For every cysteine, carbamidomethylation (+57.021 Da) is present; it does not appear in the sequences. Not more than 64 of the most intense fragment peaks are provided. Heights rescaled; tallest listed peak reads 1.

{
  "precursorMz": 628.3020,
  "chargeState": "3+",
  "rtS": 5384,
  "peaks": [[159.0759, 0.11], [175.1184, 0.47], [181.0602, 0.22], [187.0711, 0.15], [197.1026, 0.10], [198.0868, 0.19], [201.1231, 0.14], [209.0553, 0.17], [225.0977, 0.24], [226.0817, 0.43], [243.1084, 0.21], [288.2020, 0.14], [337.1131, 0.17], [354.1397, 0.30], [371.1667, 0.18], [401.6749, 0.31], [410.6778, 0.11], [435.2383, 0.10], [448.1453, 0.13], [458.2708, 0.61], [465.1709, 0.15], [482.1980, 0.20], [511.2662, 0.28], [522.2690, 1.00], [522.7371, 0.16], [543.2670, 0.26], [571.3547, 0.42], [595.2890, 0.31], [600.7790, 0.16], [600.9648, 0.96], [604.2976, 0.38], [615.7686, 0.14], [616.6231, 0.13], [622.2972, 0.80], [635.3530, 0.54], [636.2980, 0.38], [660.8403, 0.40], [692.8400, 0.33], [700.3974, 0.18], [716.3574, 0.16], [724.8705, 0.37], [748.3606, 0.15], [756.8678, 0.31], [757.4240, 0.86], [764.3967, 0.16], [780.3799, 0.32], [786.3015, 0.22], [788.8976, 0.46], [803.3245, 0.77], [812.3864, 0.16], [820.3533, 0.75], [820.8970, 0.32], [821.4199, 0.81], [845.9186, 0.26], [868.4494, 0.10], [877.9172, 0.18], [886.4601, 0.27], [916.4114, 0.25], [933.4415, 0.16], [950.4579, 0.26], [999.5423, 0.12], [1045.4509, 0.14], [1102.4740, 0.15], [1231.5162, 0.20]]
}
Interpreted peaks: y1 175.1184 | y2 288.2020 | y3 435.2383 | y4 522.2690 | y5 635.3530 | y6 764.3967 | y7 821.4199 | y8 950.4579 | y10^2 600.7790 | y11^2 636.2980 | y12^2 692.8400 | y13^2 756.8678 | y14^2 820.8970 | y15^2 877.9172 | b2 243.1084 | b3 371.1667 | b7 820.3533 | b8 933.4415 | y4-CH4SO 458.2708 | y5-CH4SO 571.3547 | y6-CH4SO 700.3974 | y8-CH4SO 886.4601 | y9-CH4SO 999.5423 | y11-CH4SO^2 604.2976 | y12-CH4SO^2 660.8403 | y13-CH4SO^2 724.8705 | y13-NH3^2 748.3606 | y14-CH4SO^2 788.8976 | y14-NH3^2 812.3864 | y15-CH4SO^2 845.9186 | b2-H2O 225.0977 | b2-NH3 226.0817 | b3-NH3 354.1397 | b4-NH3 482.1980 | b7-NH3 803.3245 | b8-NH3 916.4114 | b9-NH3 1045.4509 | b10-NH3 1102.4740 | b11-NH3 1231.5162 | p-H2O^3 622.2972 | internal EG-CO 159.0759 | internal EG 187.0711 | internal IS 201.1231
ID: QNQQLADLEGEISM(ox)LR and a sodium ion in place of a proton (+21.982 Da), position not fixed by the fragments
Reliability: 0.90

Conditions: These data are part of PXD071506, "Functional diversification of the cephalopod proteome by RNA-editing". Species in the dataset: Homo sapiens and Doryteuthis pealeii. Proteins were subjected to digestion with trypsin. Note that the data were acquired on Orbitrap Exploris 480 with HCD fragmentation.